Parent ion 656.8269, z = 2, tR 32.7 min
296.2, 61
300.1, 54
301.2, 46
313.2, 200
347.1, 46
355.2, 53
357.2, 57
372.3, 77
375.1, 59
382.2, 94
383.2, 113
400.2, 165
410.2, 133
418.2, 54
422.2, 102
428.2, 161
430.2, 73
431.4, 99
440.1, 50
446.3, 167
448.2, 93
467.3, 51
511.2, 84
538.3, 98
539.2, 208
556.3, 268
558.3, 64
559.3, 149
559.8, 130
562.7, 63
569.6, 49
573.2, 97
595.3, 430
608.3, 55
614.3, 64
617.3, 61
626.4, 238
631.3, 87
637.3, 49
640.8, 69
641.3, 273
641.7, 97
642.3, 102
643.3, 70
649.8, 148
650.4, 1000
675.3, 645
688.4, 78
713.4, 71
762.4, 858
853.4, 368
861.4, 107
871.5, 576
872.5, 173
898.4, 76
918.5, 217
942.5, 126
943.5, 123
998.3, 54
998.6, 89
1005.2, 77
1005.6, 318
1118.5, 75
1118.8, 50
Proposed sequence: (+42.01)-RRPSSPSC(+57.02)APR
Confidence in the match: probable, 90%
Modified residues: acetylation on the N-terminus and carbamidomethylation on C8
Formula: C52H89N21O17S
Calculated mass: 1311.6466 Da
Error: -5.6 ppm
Bonds covered: 4 of 10
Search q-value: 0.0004
Protein match: Hexosyltransferase (AB1Y20_012833, A0AB34IJQ1)
Organism: Prymnesium parvum
Measured neutral mass: 1311.639 Da
Stretches of unproven order: R1-R2, P6-R11
Fragment assignments: 355.2 -> b(2) | 431.4 -> y(8)^2 | 511.2 -> a(4) | 539.2 -> b(4) | 573.2 -> y(5)-NH3 | 608.3 -> b(5)-H2O | 626.4 -> b(5) | 861.4 -> y(8) | 942.5 -> a(8)

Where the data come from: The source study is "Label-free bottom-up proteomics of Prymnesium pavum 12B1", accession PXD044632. Taxon: Prymnesium parvum. Sample conditions: strain: 12B1; material: lyophilized cell pellet; extract: tryptic peptides (urea/SDS lysate). Protein digestion was performed with trypsin. Run on Orbitrap Fusion, fragmented with CID. Fragment masses are of low resolution, good to about 0.5 m/z.